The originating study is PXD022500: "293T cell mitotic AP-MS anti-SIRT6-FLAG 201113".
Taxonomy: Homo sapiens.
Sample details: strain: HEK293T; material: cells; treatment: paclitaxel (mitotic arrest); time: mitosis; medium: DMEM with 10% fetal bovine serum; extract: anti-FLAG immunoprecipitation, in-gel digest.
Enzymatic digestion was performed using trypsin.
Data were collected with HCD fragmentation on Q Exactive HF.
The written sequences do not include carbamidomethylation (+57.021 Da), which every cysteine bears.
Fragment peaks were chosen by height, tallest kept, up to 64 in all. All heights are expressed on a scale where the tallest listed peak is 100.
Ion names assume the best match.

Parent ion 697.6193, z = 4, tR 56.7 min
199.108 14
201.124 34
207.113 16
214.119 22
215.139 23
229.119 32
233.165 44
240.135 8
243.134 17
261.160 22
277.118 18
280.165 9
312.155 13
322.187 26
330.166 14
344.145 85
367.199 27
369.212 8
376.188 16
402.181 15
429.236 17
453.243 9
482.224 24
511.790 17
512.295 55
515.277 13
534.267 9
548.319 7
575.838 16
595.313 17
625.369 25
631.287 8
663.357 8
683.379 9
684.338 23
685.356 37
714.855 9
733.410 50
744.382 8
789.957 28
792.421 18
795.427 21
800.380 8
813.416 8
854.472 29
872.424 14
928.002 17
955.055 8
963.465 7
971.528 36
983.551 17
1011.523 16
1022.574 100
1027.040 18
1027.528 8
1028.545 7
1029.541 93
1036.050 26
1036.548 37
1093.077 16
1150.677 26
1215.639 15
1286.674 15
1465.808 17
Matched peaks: 1022.574 [y9] | 344.145 [b3] | 512.295 [y4] | 733.410 [y13^2+] | 233.165 [internal LF-28] | 1036.548 [y18^2+ iso1] | 971.528 [y17^2+] | 201.124 [a2] | 229.119 [b2] | 854.472 [y15^2+] | 789.957 [y14^2+] | 1150.677 [y10] | 1036.050 [y18^2+] | 625.369 [y11^2+] | 684.338 [y6] | 215.139 [internal IT] | 261.160 [internal LF] | 1027.040 [y18-18^2+] | 277.118 [internal FE] | 1465.808 [y13] | 928.002 [y16^2+] | 511.790 [y9^2+] | 429.236 [internal ITDV] | 243.134 [internal LE] | 575.838 [y10^2+] | 376.188 [internal DLF] | 330.166 [internal LES] | 312.155 [internal LES-18] | 1027.528 [y18-17^2+]
Possible peptides:
1) LDDLFLESFEITDVKPLKGDHLSR, probability 0.99
Modifications: none
Calculated mass: 2786.4491 Da
Precursor mass error: -0.3 ppm
Intensity explained: 60%
Cleavages seen: 13 of 23
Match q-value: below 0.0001
Protein match: RNA-binding protein PNO1 (PNO1, Q9NRX1)
Residues: 155-178
Precursor neutral mass: 2786.448 Da